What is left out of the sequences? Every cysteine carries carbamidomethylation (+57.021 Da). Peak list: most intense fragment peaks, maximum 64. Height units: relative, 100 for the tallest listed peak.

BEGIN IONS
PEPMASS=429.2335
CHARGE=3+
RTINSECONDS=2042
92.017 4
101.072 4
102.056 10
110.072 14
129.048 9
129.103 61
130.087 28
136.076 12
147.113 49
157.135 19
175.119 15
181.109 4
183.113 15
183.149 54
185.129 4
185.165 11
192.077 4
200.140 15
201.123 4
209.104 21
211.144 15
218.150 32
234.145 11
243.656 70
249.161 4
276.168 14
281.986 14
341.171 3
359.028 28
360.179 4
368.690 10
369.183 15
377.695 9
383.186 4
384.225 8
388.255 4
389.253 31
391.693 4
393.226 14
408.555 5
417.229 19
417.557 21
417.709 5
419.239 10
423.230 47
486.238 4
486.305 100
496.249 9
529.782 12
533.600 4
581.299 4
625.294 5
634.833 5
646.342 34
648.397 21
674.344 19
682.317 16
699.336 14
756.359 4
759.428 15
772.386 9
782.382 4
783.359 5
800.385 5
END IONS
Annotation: y1 175.119, y2 276.168, y3 389.253, y4 486.305, y4++ 243.656, y9++ 529.782, b6 699.336, b7 800.385, b4-NH3 496.249, b5-NH3 625.294, b6-NH3 682.317, b6-H2O++ 341.171, b7-H2O 782.382, b7-NH3 783.359, b7-H2O++ 391.693, a1 101.072, a2 200.140, p-H2O+++ 423.230, imm. E 102.056
Leading candidate: QVREEGTPLTR - 0.99
Modified residues: none
Chemical formula: C53H92N18O19
Species: Mus musculus
Observed mass: 1284.679 Da
Order not shown by the fragments: Q1-V2, R3-G6

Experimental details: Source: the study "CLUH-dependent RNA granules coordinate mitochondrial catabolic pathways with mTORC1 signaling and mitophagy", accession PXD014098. Sampled organism(s): Mus musculus. Sample details: material: primary hepatocytes; genotype: liver-specific Cluh knockout. Digestion was done with trypsin. MS2 spectra: HCD, acquired on Q Exactive.